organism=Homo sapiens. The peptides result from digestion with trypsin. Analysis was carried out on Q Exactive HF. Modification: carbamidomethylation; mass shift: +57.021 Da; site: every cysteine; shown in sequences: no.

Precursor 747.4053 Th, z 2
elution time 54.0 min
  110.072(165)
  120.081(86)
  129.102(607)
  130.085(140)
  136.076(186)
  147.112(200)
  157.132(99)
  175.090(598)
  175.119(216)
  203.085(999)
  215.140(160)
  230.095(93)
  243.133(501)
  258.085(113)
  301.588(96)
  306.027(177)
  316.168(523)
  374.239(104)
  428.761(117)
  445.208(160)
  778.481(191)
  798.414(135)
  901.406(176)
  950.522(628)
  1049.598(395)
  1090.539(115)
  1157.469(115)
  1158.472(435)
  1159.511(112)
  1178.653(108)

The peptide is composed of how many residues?
It contains 13 residues.

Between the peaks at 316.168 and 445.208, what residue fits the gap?
The step is 129.040; glutamate (E) has residue mass 129.043 and matches it.

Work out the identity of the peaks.
129.102 y1-H2O, 130.085 y1-NH3, 136.076 imm. Y, 147.112 y1, 175.090 a2, 203.085 b2, 215.140 internal LE-CO, 243.133 internal LE, 316.168 b3, 374.239 y3, 445.208 b4, 778.481 y6, 950.522 y8, 1049.598 y9, 1178.653 y10

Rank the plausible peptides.
MALEVGDYKINLK (high, 99%)